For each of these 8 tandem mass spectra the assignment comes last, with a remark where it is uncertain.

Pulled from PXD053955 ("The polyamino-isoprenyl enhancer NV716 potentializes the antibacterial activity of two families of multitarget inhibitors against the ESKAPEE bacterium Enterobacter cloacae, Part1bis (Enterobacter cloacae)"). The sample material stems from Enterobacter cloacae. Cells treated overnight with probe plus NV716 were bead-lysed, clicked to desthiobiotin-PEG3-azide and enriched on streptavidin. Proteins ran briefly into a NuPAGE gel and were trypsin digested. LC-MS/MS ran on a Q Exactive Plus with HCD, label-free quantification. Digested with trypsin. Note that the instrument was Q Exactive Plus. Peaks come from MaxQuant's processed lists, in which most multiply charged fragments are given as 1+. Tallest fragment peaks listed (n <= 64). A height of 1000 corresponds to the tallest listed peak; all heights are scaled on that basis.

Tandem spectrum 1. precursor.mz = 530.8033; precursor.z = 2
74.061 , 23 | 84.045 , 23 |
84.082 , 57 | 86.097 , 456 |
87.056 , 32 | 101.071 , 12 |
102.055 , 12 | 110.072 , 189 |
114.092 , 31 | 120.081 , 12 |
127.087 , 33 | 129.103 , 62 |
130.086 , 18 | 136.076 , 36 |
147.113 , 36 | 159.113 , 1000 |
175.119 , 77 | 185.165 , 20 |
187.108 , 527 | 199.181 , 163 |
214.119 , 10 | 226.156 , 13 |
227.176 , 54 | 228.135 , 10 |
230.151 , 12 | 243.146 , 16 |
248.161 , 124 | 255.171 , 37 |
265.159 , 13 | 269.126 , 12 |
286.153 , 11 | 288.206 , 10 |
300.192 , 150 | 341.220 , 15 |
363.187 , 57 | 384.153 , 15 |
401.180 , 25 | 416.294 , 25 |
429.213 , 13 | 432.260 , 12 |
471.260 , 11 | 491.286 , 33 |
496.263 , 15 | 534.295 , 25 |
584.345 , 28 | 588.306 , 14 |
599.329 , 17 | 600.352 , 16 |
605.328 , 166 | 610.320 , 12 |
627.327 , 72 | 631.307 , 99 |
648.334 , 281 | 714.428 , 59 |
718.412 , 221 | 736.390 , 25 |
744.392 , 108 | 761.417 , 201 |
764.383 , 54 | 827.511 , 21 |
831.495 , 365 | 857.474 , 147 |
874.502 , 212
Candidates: {"SVLINK[Carbamyl]DTK": "good"}
Mods: carbamylation on K6
Mass error: -0.4 ppm
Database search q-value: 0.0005
Protein's organism: Enterobacter cloacae
Ion assignments:
74.061 , 23 immonium T | 84.045 , 23 unknown |
84.082 , 57 immonium K-NH3 | 86.097 , 456 immonium L/I |
87.056 , 32 immonium N | 101.071 , 12 unknown |
102.055 , 12 unknown | 110.072 , 189 unknown |
114.092 , 31 unknown | 120.081 , 12 unknown |
127.087 , 33 unknown | 129.103 , 62 y1-H2O |
130.086 , 18 y1-NH3 | 136.076 , 36 unknown |
147.113 , 36 y1 | 159.113 , 1000 a2 |
175.119 , 77 unknown | 185.165 , 20 unknown |
187.108 , 527 b2 | 199.181 , 163 internal LI-CO |
214.119 , 10 unknown | 226.156 , 13 unknown |
227.176 , 54 internal LI | 228.135 , 10 internal IN |
230.151 , 12 y2-H2O | 243.146 , 16 unknown |
248.161 , 124 y2 | 255.171 , 37 unknown |
265.159 , 13 unknown | 269.126 , 12 unknown |
286.153 , 11 internal NK[Carbamyl] | 288.206 , 10 unknown |
300.192 , 150 b3 | 341.220 , 15 internal LIN |
363.187 , 57 y3 | 384.153 , 15 unknown |
401.180 , 25 internal NK[Carbamyl]D | 416.294 , 25 unknown |
429.213 , 13 unknown | 432.260 , 12 unknown |
471.260 , 11 unknown | 491.286 , 33 unknown |
496.263 , 15 unknown | 534.295 , 25 y4 |
584.345 , 28 unknown | 588.306 , 14 unknown |
599.329 , 17 unknown | 600.352 , 16 unknown |
605.328 , 166 unknown | 610.320 , 12 unknown |
627.327 , 72 unknown | 631.307 , 99 y5-NH3 |
648.334 , 281 y5 | 714.428 , 59 unknown |
718.412 , 221 unknown | 736.390 , 25 unknown |
744.392 , 108 y6-NH3 | 761.417 , 201 y6 |
764.383 , 54 unknown | 827.511 , 21 unknown |
831.495 , 365 unknown | 857.474 , 147 y7-NH3 |
874.502 , 212 y7

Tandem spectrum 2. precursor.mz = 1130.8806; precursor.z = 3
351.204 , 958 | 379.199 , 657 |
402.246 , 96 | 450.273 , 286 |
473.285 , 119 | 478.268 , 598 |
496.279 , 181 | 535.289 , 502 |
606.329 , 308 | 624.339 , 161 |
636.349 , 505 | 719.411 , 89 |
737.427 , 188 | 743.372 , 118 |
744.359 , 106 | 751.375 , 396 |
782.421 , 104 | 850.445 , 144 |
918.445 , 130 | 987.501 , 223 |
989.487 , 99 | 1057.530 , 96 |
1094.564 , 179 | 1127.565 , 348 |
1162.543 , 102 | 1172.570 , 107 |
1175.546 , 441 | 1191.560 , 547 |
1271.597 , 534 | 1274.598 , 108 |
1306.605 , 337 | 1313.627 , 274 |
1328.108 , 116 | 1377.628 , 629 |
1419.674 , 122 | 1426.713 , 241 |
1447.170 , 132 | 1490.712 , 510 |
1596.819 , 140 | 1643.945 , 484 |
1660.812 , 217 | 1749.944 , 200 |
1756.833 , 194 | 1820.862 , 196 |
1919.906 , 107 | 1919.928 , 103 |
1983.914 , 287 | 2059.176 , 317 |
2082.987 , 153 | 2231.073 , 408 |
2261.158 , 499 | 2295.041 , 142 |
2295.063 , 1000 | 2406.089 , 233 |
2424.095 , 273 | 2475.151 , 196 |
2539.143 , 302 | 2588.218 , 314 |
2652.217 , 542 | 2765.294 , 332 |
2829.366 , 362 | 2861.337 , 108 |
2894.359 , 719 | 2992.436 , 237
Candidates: {"EPGLVGAILDEPDVYC[Carbamidomethyl]GIIADGM[Oxidation]HVDYANIR isolated at M+2": "firm"}
Mods: carbamidomethylation on C16 and oxidation on M23
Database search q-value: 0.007
Protein's organism: Enterobacter cloacae
Ion assignments:
351.204 , 958 unknown | 379.199 , 657 b4-H2O |
402.246 , 96 y3 | 450.273 , 286 unknown |
473.285 , 119 y4 | 478.268 , 598 b5-H2O |
496.279 , 181 b5 | 535.289 , 502 b6-H2O |
606.329 , 308 b7-H2O | 624.339 , 161 b7 |
636.349 , 505 y5 | 719.411 , 89 b8-H2O |
737.427 , 188 b8 | 743.372 , 118 unknown |
744.359 , 106 unknown | 751.375 , 396 y6 |
782.421 , 104 unknown | 850.445 , 144 y7 |
918.445 , 130 unknown | 987.501 , 223 y8 |
989.487 , 99 unknown | 1057.530 , 96 unknown |
1094.564 , 179 b11 | 1127.565 , 348 y10-CH4SO |
1162.543 , 102 unknown | 1172.570 , 107 unknown |
1175.546 , 441 unknown | 1191.560 , 547 y10 |
1271.597 , 534 unknown | 1274.598 , 108 unknown |
1306.605 , 337 y11 | 1313.627 , 274 y12-CH4SO |
1328.108 , 116 unknown | 1377.628 , 629 y12 |
1419.674 , 122 unknown | 1426.713 , 241 y13-CH4SO |
1447.170 , 132 y26²⁺ | 1490.712 , 510 y13 |
1596.819 , 140 y15-CH4SO | 1643.945 , 484 unknown |
1660.812 , 217 y15 | 1749.944 , 200 unknown |
1756.833 , 194 unknown | 1820.862 , 196 y16 |
1919.906 , 107 y17-CH4SO | 1919.928 , 103 unknown |
1983.914 , 287 y17 | 2059.176 , 317 unknown |
2082.987 , 153 y18 | 2231.073 , 408 y20-CH4SO |
2261.158 , 499 unknown | 2295.041 , 142 unknown |
2295.063 , 1000 y20 | 2406.089 , 233 y21-H2O |
2424.095 , 273 y21 | 2475.151 , 196 unknown |
2539.143 , 302 unknown | 2588.218 , 314 y23-CH4SO |
2652.217 , 542 y23 | 2765.294 , 332 y24 |
2829.366 , 362 y26-CH4SO | 2861.337 , 108 unknown |
2894.359 , 719 unknown | 2992.436 , 237 y27

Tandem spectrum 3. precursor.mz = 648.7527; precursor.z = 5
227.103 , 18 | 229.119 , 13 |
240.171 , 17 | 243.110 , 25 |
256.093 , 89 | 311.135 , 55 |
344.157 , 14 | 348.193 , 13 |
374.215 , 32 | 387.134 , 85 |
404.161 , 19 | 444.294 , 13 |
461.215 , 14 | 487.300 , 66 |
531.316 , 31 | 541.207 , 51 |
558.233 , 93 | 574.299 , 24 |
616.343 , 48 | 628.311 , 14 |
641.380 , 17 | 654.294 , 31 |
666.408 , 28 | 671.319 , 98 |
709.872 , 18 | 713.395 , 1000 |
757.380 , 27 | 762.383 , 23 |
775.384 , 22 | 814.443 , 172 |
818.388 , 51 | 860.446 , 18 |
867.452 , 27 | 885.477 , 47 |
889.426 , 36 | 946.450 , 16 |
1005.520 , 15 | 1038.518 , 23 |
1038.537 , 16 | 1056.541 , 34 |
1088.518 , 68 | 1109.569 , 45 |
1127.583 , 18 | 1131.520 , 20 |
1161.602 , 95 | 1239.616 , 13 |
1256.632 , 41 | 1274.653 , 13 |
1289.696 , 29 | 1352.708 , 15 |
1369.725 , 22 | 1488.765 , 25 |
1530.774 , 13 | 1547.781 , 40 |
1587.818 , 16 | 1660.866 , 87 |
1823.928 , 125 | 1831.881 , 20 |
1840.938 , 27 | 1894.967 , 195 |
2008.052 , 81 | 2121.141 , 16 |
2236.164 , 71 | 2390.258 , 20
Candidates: unidentified

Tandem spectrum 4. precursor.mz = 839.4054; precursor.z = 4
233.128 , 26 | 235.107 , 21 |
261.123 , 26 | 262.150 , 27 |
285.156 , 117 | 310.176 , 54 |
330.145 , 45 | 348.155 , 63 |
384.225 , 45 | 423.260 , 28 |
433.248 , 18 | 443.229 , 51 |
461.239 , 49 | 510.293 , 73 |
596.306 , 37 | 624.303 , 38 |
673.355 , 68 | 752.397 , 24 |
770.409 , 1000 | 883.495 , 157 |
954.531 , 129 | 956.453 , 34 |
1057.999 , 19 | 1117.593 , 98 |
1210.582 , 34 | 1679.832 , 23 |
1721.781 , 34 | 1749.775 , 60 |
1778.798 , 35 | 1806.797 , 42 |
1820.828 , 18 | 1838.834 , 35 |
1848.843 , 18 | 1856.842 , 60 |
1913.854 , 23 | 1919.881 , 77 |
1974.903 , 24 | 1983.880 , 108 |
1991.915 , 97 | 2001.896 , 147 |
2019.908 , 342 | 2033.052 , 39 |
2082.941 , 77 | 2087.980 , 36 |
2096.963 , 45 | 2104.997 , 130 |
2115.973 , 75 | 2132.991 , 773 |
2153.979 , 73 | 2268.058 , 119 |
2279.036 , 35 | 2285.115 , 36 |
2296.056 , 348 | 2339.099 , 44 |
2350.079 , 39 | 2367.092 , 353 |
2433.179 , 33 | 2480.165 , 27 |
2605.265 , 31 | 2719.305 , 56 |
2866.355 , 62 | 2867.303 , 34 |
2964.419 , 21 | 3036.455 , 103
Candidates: {"NVAVFDTAFH[Carbamidomethyl]QTMPEESYLYALPYSLYK": "speculative", "NVAVFDTAFHQTM[Carbamidomethyl]PEESYLYALPYSLYK": "speculative"}
The doubt is over which residue is modified.
Ion assignments (best match):
233.128 , 26 unknown | 235.107 , 21 unknown |
261.123 , 26 unknown | 262.150 , 27 unknown |
285.156 , 117 b3 | 310.176 , 54 y2 |
330.145 , 45 internal PYS-H2O | 348.155 , 63 internal PYS |
384.225 , 45 b4 | 423.260 , 28 y3 |
433.248 , 18 y7-H2O²⁺ | 443.229 , 51 unknown |
461.239 , 49 internal LPYS | 510.293 , 73 y4 |
596.306 , 37 unknown | 624.303 , 38 internal PYSLY |
673.355 , 68 y5 | 752.397 , 24 y6-H2O |
770.409 , 1000 y6 | 883.495 , 157 y7 |
954.531 , 129 y8 | 956.453 , 34 unknown |
1057.999 , 19 unknown | 1117.593 , 98 y9 |
1210.582 , 34 unknown | 1679.832 , 23 unknown |
1721.781 , 34 unknown | 1749.775 , 60 unknown |
1778.798 , 35 unknown | 1806.797 , 42 unknown |
1820.828 , 18 unknown | 1838.834 , 35 unknown |
1848.843 , 18 unknown | 1856.842 , 60 b16-H2O |
1913.854 , 23 unknown | 1919.881 , 77 unknown |
1974.903 , 24 unknown | 1983.880 , 108 unknown |
1991.915 , 97 unknown | 2001.896 , 147 unknown |
2019.908 , 342 unknown | 2033.052 , 39 unknown |
2082.941 , 77 unknown | 2087.980 , 36 unknown |
2096.963 , 45 unknown | 2104.997 , 130 unknown |
2115.973 , 75 unknown | 2132.991 , 773 unknown |
2153.979 , 73 unknown | 2268.058 , 119 unknown |
2279.036 , 35 unknown | 2285.115 , 36 unknown |
2296.056 , 348 unknown | 2339.099 , 44 unknown |
2350.079 , 39 unknown | 2367.092 , 353 unknown |
2433.179 , 33 unknown | 2480.165 , 27 unknown |
2605.265 , 31 unknown | 2719.305 , 56 unknown |
2866.355 , 62 unknown | 2867.303 , 34 unknown |
2964.419 , 21 unknown | 3036.455 , 103 unknown

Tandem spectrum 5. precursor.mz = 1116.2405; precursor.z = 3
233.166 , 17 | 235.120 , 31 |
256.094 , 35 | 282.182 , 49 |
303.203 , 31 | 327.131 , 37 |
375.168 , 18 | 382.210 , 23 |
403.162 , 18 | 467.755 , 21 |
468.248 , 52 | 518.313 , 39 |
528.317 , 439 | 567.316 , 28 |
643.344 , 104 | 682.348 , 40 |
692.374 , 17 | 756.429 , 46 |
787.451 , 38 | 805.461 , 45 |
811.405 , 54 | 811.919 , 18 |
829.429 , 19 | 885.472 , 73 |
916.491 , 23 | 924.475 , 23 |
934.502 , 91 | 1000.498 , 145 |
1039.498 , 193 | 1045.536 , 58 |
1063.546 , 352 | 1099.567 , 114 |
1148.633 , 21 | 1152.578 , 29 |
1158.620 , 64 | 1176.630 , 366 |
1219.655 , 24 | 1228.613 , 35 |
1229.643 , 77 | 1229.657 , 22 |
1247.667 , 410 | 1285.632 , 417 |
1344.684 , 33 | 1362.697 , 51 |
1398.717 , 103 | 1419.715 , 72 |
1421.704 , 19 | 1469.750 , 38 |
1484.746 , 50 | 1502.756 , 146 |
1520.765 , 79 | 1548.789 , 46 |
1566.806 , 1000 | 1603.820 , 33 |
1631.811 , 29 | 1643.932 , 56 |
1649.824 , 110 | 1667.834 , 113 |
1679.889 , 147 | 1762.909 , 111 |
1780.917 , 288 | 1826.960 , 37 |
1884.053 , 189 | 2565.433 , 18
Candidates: {"HPLAVSSLEELAN[Deamidated]GTFLPAIGEVDELDPQGVK": "firm"}
Mods: deamidation on N13
Mass error: +0.5 ppm
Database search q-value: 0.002
Protein's organism: Enterobacter cloacae
Ion assignments:
233.166 , 17 unknown | 235.120 , 31 b2 |
256.094 , 35 unknown | 282.182 , 49 internal PLA |
303.203 , 31 y3 | 327.131 , 37 unknown |
375.168 , 18 unknown | 382.210 , 23 internal PQGV |
403.162 , 18 unknown | 467.755 , 21 b9²⁺ |
468.248 , 52 internal PAIGE | 518.313 , 39 b5 |
528.317 , 439 y5 | 567.316 , 28 internal PAIGEV |
643.344 , 104 y6 | 682.348 , 40 unknown |
692.374 , 17 b7 | 756.429 , 46 y7 |
787.451 , 38 b8-H2O | 805.461 , 45 b8 |
811.405 , 54 unknown | 811.919 , 18 unknown |
829.429 , 19 unknown | 885.472 , 73 y8 |
916.491 , 23 b9-H2O | 924.475 , 23 unknown |
934.502 , 91 b9 | 1000.498 , 145 y9 |
1039.498 , 193 unknown | 1045.536 , 58 b10-H2O |
1063.546 , 352 b10 | 1099.567 , 114 y10 |
1148.633 , 21 a11 | 1152.578 , 29 unknown |
1158.620 , 64 b11-H2O | 1176.630 , 366 b11 |
1219.655 , 24 unknown | 1228.613 , 35 y11 |
1229.643 , 77 unknown | 1229.657 , 22 b12-H2O |
1247.667 , 410 b12 | 1285.632 , 417 y12 |
1344.684 , 33 b13-H2O | 1362.697 , 51 b13 |
1398.717 , 103 y13 | 1419.715 , 72 b14 |
1421.704 , 19 unknown | 1469.750 , 38 y14 |
1484.746 , 50 unknown | 1502.756 , 146 b15-H2O |
1520.765 , 79 b15 | 1548.789 , 46 y15-H2O |
1566.806 , 1000 y15 | 1603.820 , 33 unknown |
1631.811 , 29 unknown | 1643.932 , 56 unknown |
1649.824 , 110 b16-H2O | 1667.834 , 113 b16 |
1679.889 , 147 y16 | 1762.909 , 111 b17-H2O |
1780.917 , 288 b17 | 1826.960 , 37 y17 |
1884.053 , 189 unknown | 2565.433 , 18 unknown

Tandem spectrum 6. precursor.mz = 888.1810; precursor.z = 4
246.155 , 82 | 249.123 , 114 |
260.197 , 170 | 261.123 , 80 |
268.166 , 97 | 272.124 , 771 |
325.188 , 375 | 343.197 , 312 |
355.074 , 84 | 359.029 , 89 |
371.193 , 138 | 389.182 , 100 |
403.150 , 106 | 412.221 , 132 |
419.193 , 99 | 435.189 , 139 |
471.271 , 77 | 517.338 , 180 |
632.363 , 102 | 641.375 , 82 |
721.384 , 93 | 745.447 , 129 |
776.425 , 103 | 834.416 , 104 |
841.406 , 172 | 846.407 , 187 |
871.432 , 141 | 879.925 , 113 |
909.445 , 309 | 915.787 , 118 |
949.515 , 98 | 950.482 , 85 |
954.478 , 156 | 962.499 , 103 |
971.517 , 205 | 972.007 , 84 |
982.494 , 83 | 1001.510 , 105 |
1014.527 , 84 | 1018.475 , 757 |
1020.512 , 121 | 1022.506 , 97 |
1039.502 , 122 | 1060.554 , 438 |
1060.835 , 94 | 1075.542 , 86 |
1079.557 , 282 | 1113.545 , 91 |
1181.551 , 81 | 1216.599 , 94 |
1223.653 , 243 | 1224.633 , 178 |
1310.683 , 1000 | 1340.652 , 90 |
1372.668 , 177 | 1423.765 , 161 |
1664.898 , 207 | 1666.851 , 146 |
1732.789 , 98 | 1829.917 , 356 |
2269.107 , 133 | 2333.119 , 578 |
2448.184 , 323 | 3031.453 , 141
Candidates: {"VDGVFTADPAKDPSATM[Oxidation]YDQLSYSEVLDKELK isolated at M+1": "firm"}
Mods: oxidation on M17
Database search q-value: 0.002
Protein's organism: Enterobacter cloacae
Ion assignments:
246.155 , 82 unknown | 249.123 , 114 internal FT |
260.197 , 170 y2 | 261.123 , 80 unknown |
268.166 , 97 unknown | 272.124 , 771 b3 |
325.188 , 375 y8³⁺ | 343.197 , 312 a4 |
355.074 , 84 unknown | 359.029 , 89 unknown |
371.193 , 138 b4 | 389.182 , 100 unknown |
403.150 , 106 unknown | 412.221 , 132 internal DPAK |
419.193 , 99 internal DGVF | 435.189 , 139 internal FTAD |
471.271 , 77 unknown | 517.338 , 180 y4 |
632.363 , 102 y5 | 641.375 , 82 unknown |
721.384 , 93 unknown | 745.447 , 129 y6 |
776.425 , 103 y13²⁺ | 834.416 , 104 unknown |
841.406 , 172 unknown | 846.407 , 187 unknown |
871.432 , 141 unknown | 879.925 , 113 unknown |
909.445 , 309 unknown | 915.787 , 118 unknown |
949.515 , 98 unknown | 950.482 , 85 unknown |
954.478 , 156 unknown | 962.499 , 103 unknown |
971.517 , 205 unknown | 972.007 , 84 unknown |
982.494 , 83 unknown | 1001.510 , 105 unknown |
1014.527 , 84 unknown | 1018.475 , 757 unknown |
1020.512 , 121 unknown | 1022.506 , 97 unknown |
1039.502 , 122 y17²⁺ | 1060.554 , 438 unknown |
1060.835 , 94 unknown | 1075.542 , 86 unknown |
1079.557 , 282 unknown | 1113.545 , 91 unknown |
1181.551 , 81 unknown | 1216.599 , 94 b12 |
1223.653 , 243 y10 | 1224.633 , 178 unknown |
1310.683 , 1000 y11 | 1340.652 , 90 unknown |
1372.668 , 177 y24²⁺ | 1423.765 , 161 y12 |
1664.898 , 207 unknown | 1666.851 , 146 y14 |
1732.789 , 98 unknown | 1829.917 , 356 y15 |
2269.107 , 133 unknown | 2333.119 , 578 y20 |
2448.184 , 323 unknown | 3031.453 , 141 y27

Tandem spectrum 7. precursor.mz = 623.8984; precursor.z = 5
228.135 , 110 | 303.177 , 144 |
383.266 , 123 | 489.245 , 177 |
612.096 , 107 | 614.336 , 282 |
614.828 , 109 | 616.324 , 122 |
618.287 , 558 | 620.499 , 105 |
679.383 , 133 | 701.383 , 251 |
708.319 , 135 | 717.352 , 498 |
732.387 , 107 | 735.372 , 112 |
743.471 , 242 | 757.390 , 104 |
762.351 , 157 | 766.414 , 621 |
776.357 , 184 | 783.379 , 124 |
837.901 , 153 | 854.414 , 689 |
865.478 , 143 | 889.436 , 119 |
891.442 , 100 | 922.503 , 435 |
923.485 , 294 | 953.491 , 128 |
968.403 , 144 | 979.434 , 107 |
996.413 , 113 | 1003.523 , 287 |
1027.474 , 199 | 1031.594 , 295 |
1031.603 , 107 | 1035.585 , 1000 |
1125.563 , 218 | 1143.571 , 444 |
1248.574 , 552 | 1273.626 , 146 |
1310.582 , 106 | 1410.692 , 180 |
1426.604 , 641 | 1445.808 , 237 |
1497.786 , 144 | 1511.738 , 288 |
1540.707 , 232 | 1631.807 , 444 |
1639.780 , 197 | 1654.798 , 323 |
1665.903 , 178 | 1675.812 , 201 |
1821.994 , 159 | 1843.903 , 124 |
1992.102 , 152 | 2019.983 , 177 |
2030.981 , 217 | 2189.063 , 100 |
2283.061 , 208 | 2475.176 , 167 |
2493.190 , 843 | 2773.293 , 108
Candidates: {"LNEAQQVMDMFGDHFGLNIVHVEGEQR isolated at M+2": "good"}
Mods: none
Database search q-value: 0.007
Protein's organism: Enterobacter cloacae
Ion assignments:
228.135 , 110 b2 | 303.177 , 144 y2 |
383.266 , 123 unknown | 489.245 , 177 y4 |
612.096 , 107 unknown | 614.336 , 282 unknown |
614.828 , 109 unknown | 616.324 , 122 unknown |
618.287 , 558 y5 | 620.499 , 105 unknown |
679.383 , 133 unknown | 701.383 , 251 unknown |
708.319 , 135 unknown | 717.352 , 498 y6 |
732.387 , 107 unknown | 735.372 , 112 unknown |
743.471 , 242 unknown | 757.390 , 104 unknown |
762.351 , 157 unknown | 766.414 , 621 unknown |
776.357 , 184 unknown | 783.379 , 124 unknown |
837.901 , 153 unknown | 854.414 , 689 y7 |
865.478 , 143 unknown | 889.436 , 119 unknown |
891.442 , 100 unknown | 922.503 , 435 unknown |
923.485 , 294 unknown | 953.491 , 128 y8 |
968.403 , 144 unknown | 979.434 , 107 unknown |
996.413 , 113 unknown | 1003.523 , 287 unknown |
1027.474 , 199 unknown | 1031.594 , 295 unknown |
1031.603 , 107 unknown | 1035.585 , 1000 unknown |
1125.563 , 218 unknown | 1143.571 , 444 unknown |
1248.574 , 552 b22²⁺ | 1273.626 , 146 unknown |
1310.582 , 106 unknown | 1410.692 , 180 unknown |
1426.604 , 641 unknown | 1445.808 , 237 unknown |
1497.786 , 144 y13 | 1511.738 , 288 unknown |
1540.707 , 232 unknown | 1631.807 , 444 unknown |
1639.780 , 197 unknown | 1654.798 , 323 unknown |
1665.903 , 178 unknown | 1675.812 , 201 unknown |
1821.994 , 159 unknown | 1843.903 , 124 unknown |
1992.102 , 152 unknown | 2019.983 , 177 unknown |
2030.981 , 217 unknown | 2189.063 , 100 unknown |
2283.061 , 208 unknown | 2475.176 , 167 unknown |
2493.190 , 843 unknown | 2773.293 , 108 unknown

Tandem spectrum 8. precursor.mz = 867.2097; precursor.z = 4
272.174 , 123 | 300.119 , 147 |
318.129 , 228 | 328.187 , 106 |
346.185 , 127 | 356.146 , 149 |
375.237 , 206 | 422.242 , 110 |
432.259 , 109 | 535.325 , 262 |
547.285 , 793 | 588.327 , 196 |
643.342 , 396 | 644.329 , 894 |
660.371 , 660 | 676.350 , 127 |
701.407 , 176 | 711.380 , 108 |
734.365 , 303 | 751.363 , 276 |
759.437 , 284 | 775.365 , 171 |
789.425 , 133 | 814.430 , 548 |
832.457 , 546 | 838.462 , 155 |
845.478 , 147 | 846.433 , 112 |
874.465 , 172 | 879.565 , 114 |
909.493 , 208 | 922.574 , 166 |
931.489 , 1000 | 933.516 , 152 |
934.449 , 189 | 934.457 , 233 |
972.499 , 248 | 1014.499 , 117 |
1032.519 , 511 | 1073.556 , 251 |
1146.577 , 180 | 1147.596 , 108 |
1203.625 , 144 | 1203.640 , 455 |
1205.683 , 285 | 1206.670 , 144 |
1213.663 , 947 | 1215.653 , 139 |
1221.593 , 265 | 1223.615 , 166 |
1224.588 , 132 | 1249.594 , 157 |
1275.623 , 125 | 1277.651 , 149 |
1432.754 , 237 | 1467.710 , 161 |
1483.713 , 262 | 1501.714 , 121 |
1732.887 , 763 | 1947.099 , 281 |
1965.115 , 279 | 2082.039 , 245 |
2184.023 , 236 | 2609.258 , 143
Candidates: {"KAKPVLLEPIM[Oxidation]K[Carbamyl]VEVETPEENTGDVIGDLSR": "speculative"}
Ion assignments:
272.174 , 123 unknown | 300.119 , 147 unknown |
318.129 , 228 unknown | 328.187 , 106 internal VEV |
346.185 , 127 unknown | 356.146 , 149 internal PEE |
375.237 , 206 y3 | 422.242 , 110 unknown |
432.259 , 109 unknown | 535.325 , 262 unknown |
547.285 , 793 y5 | 588.327 , 196 unknown |
643.342 , 396 y6-NH3 | 644.329 , 894 unknown |
660.371 , 660 y6 | 676.350 , 127 unknown |
701.407 , 176 unknown | 711.380 , 108 unknown |
734.365 , 303 unknown | 751.363 , 276 y14²⁺ |
759.437 , 284 y7 | 775.365 , 171 unknown |
789.425 , 133 unknown | 814.430 , 548 unknown |
832.457 , 546 unknown | 838.462 , 155 unknown |
845.478 , 147 unknown | 846.433 , 112 unknown |
874.465 , 172 y8 | 879.565 , 114 b8 |
909.493 , 208 unknown | 922.574 , 166 unknown |
931.489 , 1000 y9 | 933.516 , 152 unknown |
934.449 , 189 unknown | 934.457 , 233 unknown |
972.499 , 248 unknown | 1014.499 , 117 unknown |
1032.519 , 511 unknown | 1073.556 , 251 unknown |
1146.577 , 180 y11 | 1147.596 , 108 unknown |
1203.625 , 144 unknown | 1203.640 , 455 unknown |
1205.683 , 285 unknown | 1206.670 , 144 unknown |
1213.663 , 947 unknown | 1215.653 , 139 unknown |
1221.593 , 265 unknown | 1223.615 , 166 unknown |
1224.588 , 132 unknown | 1249.594 , 157 unknown |
1275.623 , 125 y12 | 1277.651 , 149 unknown |
1432.754 , 237 unknown | 1467.710 , 161 unknown |
1483.713 , 262 y14-H2O | 1501.714 , 121 y14 |
1732.887 , 763 unknown | 1947.099 , 281 b17-H2O |
1965.115 , 279 b17 | 2082.039 , 245 unknown |
2184.023 , 236 unknown | 2609.258 , 143 unknown